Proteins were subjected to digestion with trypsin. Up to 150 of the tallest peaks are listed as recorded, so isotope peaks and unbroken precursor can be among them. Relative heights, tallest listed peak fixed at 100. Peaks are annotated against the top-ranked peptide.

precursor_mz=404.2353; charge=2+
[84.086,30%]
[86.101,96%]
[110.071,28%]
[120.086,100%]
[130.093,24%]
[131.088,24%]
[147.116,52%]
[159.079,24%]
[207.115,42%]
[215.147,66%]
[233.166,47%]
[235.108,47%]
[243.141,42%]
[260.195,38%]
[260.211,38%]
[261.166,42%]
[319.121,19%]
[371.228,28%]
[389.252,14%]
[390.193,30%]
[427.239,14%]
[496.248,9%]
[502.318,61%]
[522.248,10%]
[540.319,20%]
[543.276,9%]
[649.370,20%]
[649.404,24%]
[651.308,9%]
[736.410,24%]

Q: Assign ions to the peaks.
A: 147.116 y(1); 260.195 y(2); 389.252 y(3); 502.318 y(4); 649.404 y(5); 736.410 y(6); 159.079 b(2); 130.093 y(1)-NH3; 371.228 y(3)-H2O; 131.088 a(2)

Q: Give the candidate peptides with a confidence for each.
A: ASFLEIK 99%

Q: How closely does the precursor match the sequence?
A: The theoretical value, m/z 404.2342, yields a relative error of +2.8 ppm.

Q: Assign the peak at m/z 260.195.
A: That peak, m/z 260.195, is y(2): the last 2 residues (IK), charge 1+.

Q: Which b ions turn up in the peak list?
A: b2.